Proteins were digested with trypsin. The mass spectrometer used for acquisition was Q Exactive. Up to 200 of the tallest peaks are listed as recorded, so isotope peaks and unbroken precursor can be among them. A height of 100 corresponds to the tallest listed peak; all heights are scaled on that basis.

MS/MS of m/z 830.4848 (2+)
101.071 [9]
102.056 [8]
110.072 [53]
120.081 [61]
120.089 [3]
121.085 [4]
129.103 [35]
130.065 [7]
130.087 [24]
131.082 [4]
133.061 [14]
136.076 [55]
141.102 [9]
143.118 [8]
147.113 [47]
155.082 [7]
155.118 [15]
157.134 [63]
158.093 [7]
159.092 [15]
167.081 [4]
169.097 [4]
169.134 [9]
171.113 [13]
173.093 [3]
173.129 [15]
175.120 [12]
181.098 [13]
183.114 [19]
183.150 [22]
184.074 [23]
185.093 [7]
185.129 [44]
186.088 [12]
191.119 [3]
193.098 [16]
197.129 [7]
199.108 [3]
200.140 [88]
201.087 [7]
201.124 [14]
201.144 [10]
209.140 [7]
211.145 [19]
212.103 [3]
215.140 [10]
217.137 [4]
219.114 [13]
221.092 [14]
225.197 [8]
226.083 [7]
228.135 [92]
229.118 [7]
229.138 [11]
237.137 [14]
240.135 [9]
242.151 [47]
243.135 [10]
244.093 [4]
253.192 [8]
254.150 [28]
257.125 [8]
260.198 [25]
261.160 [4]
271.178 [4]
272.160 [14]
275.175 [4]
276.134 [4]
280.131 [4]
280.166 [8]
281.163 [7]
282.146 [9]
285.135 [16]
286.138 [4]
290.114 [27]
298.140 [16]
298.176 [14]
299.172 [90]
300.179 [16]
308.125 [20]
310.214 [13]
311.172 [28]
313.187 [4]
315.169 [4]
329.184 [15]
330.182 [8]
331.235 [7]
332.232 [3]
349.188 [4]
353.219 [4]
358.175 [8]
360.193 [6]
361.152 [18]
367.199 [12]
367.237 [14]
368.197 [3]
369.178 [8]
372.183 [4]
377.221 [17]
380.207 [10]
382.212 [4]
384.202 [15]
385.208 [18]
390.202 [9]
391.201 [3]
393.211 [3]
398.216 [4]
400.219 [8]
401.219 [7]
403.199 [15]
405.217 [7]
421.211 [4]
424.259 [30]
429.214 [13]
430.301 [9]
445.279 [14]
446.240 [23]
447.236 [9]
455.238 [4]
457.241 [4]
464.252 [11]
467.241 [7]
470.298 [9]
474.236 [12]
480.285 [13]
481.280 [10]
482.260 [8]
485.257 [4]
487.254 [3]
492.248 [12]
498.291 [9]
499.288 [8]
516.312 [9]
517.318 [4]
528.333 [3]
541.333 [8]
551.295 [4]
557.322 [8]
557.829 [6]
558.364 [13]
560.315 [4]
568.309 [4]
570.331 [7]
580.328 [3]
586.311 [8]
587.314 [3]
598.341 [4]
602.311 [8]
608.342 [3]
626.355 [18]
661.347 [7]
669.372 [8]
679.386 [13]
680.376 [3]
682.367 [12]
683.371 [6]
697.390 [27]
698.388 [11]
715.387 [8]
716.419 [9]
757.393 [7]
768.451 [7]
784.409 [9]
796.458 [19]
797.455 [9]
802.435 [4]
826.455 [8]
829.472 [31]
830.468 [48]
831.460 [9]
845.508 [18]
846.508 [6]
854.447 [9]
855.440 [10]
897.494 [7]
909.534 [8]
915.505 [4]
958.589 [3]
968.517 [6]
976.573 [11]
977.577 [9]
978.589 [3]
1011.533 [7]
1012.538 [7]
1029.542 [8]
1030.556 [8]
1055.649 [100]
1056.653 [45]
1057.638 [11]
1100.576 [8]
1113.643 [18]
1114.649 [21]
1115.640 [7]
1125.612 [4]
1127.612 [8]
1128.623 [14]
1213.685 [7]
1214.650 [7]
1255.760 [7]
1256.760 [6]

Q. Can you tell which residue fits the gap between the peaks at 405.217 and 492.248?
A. The spacing comes out at 87.031. That corresponds to serine (S), residue mass 87.032.

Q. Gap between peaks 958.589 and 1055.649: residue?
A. The separation is 97.060, consistent with proline (P) at residue mass 97.053.

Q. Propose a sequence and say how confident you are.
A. AIGYSIPLSSIQAVLK
Probability correct: 95%

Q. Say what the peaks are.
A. immonium Q 101.071 | y1-H2O 129.103 | y1-NH3 130.087 | immonium Y 136.076 | y1 147.113 | a2 157.134 | b2 185.129 | b3 242.151 | y2 260.198 | SIP-H2O internal 280.166 | GYS-H2O internal 290.114 | SIP internal 298.176 | QAV internal 299.172 | GYS internal 308.125 | SIQ-H2O internal 311.172 | IQA internal 313.187 | SIQ internal 329.184 | a4 377.221 | PLSS internal 385.208 | SIQA internal 400.219 | b4 405.217 | IGYS internal 421.211 | y4 430.301 | a5 464.252 | b5-H2O 474.236 | b5 492.248 | PLSSI internal 498.291 | y10++ 528.333 | y5-NH3 541.333 | y5 558.364 | PLSSIQ internal 626.355 | y8 845.508 | y8 iso1 846.508 | y9 958.589 | y10 1055.649 | y10 iso1 1056.653 | y12 1255.760 | y12 iso1 1256.760

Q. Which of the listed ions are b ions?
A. b2, b3, b4 and b5.

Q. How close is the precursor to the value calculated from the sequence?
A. Computed m/z 830.4876, giving -3.4 ppm error.

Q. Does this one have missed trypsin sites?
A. No missed cleavages.